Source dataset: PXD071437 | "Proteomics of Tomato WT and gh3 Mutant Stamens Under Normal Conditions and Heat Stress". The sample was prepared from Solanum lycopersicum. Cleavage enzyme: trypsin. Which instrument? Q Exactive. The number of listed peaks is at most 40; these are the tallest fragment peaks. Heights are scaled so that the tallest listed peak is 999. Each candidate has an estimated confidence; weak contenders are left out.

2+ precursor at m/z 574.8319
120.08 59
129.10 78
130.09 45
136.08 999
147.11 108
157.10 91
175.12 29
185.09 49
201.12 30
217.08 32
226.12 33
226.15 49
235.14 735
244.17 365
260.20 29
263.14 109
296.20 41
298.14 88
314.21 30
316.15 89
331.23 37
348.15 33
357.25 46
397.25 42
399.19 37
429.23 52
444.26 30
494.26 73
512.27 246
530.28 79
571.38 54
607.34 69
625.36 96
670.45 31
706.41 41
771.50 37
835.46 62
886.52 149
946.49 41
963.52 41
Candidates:
  YVDTVLTIPK [0.99]
Precursor mass error: +0.3 ppm
Matched intensity: 72%
Bonds covered: 7 of 9
Residues the ladder does not order: Y1-V2, L6-T7
Peak assignments:
129.10,y1-H2O
130.09,y1-NH3
136.08,imm. Y
147.11,y1
201.12,int TV
217.08,int DT
226.15,y2-H2O
235.14,a2
244.17,y2
263.14,b2
296.20,int TVL-H2O
298.14,int VDT-H2O
314.21,int TVL
316.15,int VDT
357.25,y3
429.23,int DTVL
571.38,y5
670.45,y6
771.50,y7
886.52,y8